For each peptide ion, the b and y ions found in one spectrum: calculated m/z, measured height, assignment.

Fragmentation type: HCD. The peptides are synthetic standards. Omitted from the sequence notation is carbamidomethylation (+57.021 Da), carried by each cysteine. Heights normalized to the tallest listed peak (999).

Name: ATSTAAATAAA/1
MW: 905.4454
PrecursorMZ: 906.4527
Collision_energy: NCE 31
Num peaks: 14
161.092 75 y2
173.092 245 b2
232.129 94 y3
333.177 132 y4
361.172 132 b4
404.214 226 y5
432.209 679 b5
475.251 226 y6
503.246 999 b6
546.288 113 y7
574.283 679 b7
675.331 377 b8
746.368 302 b9
817.405 207 b10

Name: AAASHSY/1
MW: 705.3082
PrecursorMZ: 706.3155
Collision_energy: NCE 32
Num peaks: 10
143.081 110 b2
214.119 80 b3
269.113 80 y2
301.151 70 b4
406.172 999 y3
438.210 699 b5
493.204 350 y4
525.242 759 b6
564.241 210 y5
635.278 80 y6

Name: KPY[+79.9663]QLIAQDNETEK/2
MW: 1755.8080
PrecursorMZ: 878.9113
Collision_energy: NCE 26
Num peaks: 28
147.113 160 y1
226.155 100 b2
276.155 160 y2
377.203 210 y3
469.185 50 b3
597.243 50 b4
620.289 519 y5
690.813 40 b11 2+
710.327 260 b5
735.316 240 y6
741.337 30 b12 2+
805.859 110 b13 2+
814.864 839 y13 2+
823.411 999 b6
863.374 320 y7
894.448 310 b7
934.411 979 y8
1022.507 250 b8
1047.495 330 y9
1137.534 430 b9
1160.579 170 y10
1251.577 50 b10
1288.638 110 y11
1380.620 230 b11
1481.667 100 b12
1531.668 120 y12
1610.710 110 b13
1628.720 50 y13

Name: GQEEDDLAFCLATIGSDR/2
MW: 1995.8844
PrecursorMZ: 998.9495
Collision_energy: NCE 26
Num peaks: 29
175.119 70 y1
186.087 140 b2
290.146 40 y2
315.130 110 b3
377.178 100 y3
434.199 939 y4
444.173 50 b4
547.283 280 y5
559.199 70 b5
648.331 529 y6
674.226 90 b6
719.368 450 y7
787.310 230 b7
832.452 270 y8
858.348 280 b8
906.409 40 y16 2+
992.483 709 y9
1005.416 170 b9
1139.551 999 y10
1165.447 60 b10
1210.589 759 y11
1278.531 50 b11
1323.673 150 y12
1349.568 100 b12
1438.699 100 y13
1450.615 40 b13
1553.726 110 y14
1563.700 60 b14
1682.769 50 y15

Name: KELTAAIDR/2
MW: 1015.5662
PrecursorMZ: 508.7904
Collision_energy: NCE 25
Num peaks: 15
175.119 288 y1
258.145 154 b2
290.146 38 y2
371.229 211 b3
403.230 77 y3
472.277 77 b4
474.267 230 y4
543.314 77 b5
545.304 346 y5
614.351 38 b6
646.352 596 y6
727.435 38 b7
759.436 999 y7
842.462 134 b8
888.479 941 y8

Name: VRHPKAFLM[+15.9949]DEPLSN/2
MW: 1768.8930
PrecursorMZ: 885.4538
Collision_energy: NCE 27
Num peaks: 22
133.061 40 y1
220.093 120 y2
256.177 250 b2
393.236 450 b3
430.230 999 y4
548.808 50 b9 2+
559.272 170 y5
606.321 230 b10 2+
618.383 330 b5
670.843 490 b11 2+
689.421 200 b6
719.369 300 b12 2+
775.911 919 b13 2+
819.427 719 b14 2+
835.920 90 y14 2+
836.489 170 b7
949.573 140 b8
1096.608 100 b9
1152.524 70 y10
1211.635 300 b10
1340.678 559 b11
1377.672 130 y12

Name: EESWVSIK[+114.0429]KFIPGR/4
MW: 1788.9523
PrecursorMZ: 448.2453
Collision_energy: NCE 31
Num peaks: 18
165.100 140 y3 2+
175.119 100 y1
232.140 60 y2
259.092 40 b2
329.193 999 y3
346.124 40 b3
358.226 10 y8 3+
359.224 10 y6 2+
442.277 100 y4
480.293 260 y7 2+
532.204 20 b4
536.835 130 y8 2+
580.351 579 y9 2+
589.346 190 y5
629.885 200 y10 2+
631.272 10 b5
717.441 150 y6
959.578 40 y7

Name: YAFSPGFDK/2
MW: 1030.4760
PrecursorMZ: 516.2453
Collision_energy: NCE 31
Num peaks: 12
147.113 210 y1
235.108 749 b2
262.140 80 y2
282.145 100 y5 2+
382.176 70 b3
409.208 50 y3
466.230 80 y4
469.208 20 b4
563.282 999 y5
650.314 500 y6
797.383 999 y7
868.420 360 y8